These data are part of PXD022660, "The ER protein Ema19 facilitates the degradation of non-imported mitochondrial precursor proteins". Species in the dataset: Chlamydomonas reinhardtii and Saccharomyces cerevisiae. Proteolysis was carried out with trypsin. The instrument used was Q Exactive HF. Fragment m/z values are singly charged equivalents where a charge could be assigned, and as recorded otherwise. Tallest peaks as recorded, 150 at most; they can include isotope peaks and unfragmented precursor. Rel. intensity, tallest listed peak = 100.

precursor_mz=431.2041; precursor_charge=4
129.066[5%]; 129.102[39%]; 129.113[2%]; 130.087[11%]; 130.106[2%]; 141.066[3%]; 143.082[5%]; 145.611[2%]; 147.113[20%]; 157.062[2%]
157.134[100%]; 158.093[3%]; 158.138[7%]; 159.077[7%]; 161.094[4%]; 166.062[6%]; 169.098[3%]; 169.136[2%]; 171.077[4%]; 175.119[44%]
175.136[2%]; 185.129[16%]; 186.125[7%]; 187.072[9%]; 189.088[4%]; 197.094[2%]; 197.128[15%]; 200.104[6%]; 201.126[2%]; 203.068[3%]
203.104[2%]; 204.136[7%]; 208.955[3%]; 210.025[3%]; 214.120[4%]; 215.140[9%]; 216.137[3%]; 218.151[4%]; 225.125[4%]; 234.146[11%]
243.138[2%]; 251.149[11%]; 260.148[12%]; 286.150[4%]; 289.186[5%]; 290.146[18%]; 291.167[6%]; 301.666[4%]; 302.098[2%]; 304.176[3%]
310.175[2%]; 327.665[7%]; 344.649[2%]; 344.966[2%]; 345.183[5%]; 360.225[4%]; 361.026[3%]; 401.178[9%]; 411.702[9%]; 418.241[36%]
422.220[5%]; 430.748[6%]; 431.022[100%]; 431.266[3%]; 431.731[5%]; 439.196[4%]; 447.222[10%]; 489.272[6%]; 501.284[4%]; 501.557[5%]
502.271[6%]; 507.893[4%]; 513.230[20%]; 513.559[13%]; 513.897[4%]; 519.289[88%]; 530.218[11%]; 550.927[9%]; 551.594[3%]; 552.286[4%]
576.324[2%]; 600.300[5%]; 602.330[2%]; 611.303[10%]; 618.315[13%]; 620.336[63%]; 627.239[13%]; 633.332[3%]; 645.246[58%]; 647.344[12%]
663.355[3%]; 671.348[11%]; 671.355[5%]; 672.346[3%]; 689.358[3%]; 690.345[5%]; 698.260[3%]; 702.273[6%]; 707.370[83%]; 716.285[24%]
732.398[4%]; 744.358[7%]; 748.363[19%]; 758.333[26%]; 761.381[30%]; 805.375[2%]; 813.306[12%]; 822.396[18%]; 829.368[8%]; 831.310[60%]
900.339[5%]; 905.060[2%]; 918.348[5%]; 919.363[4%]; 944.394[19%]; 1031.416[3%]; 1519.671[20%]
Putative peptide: ALERDEDADSTTKDR 99%
Mods: none
Molecular formula: C67H112N22O31
Calculated monoisotopic mass: 1720.7864 Da
Bonds covered: 10 of 14
Organism: Saccharomyces cerevisiae
Order not shown by the fragments: E3-D7
Annotated peaks:
* 175.119 = y1 +R
* 290.146 = y2 +D
* 418.241 = y3 +K
* 519.289 = y4 +T
* 260.148 = y4 2+
* 620.336 = y5 +T
* 707.370 = y6 +S
* 822.396 = y7 +D
* 411.702 = y7 2+
* 447.222 = y8 2+ +A
* 513.230 = y13 3+
* 550.927 = y14 3+ +L
* 185.129 = b2 +AL
* 829.368 = b7
* 158.093 = y1-NH3
* 501.284 = y4-H2O
* 602.330 = y5-H2O
* 301.666 = y5-H2O 2+
* 689.358 = y6-H2O
* 690.345 = y6-NH3
* 345.183 = y6-H2O 2+
* 805.375 = y7-NH3
* 1519.671 = y13-H2O
* 157.134 = a2
* 159.077 = int(DA-CO)
* 161.094 = int(ST-CO)
* 171.077 = int(ST-H2O)
* 187.072 = int(DA)
* 189.088 = int(ST)
* 203.068 = int(DS)
* 203.104 = int(TT)
* 286.150 = int(ER)
* 302.098 = int(DAD)
* 401.178 = int(ERD)
* 530.218 = int(ERDE)
* 129.113 = immonium R
* 158.138 = a2 isotope